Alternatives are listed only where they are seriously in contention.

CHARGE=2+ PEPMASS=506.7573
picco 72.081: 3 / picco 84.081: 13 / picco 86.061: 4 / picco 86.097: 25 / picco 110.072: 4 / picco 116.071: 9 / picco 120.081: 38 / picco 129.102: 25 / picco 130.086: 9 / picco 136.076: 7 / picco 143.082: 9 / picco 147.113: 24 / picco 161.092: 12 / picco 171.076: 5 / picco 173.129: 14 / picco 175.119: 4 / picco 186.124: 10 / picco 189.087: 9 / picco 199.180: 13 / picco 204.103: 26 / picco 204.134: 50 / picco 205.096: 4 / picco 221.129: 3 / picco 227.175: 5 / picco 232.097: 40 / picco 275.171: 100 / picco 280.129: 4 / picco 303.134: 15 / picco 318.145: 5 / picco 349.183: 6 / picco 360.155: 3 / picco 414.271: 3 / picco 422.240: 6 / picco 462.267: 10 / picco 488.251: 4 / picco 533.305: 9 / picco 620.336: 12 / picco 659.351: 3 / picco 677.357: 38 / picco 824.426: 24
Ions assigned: {"y1 +R": 175.119, "y3 +SS": 349.183, "y4 +L": 462.267, "y5 +A": 533.305, "y6 +S": 620.336, "y7 +G": 677.357, "y8 +F": 824.426, "b2 +ST": 189.087, "y7-H2O": 659.351, "b2-H2O": 171.076, "b3-H2O": 318.145, "a2": 161.092, "immonium L/I": 86.097, "immonium F": 120.081}
Plausible peptides:
1. STFGSALSSR (99%)
Formula: C42H69N13O16
Bond coverage: 7 of 9
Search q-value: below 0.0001
Taxon: Saccharomyces cerevisiae
Measured neutral mass: 1011.500 Da

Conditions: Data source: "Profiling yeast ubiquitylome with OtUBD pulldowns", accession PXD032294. Organism: Saccharomyces cerevisiae. Experimental condition: material: whole cell lysate, affinity pulldown eluate; medium: YPD; time: mid-exponential phase. Digestion was done with trypsin. Run on Q Exactive.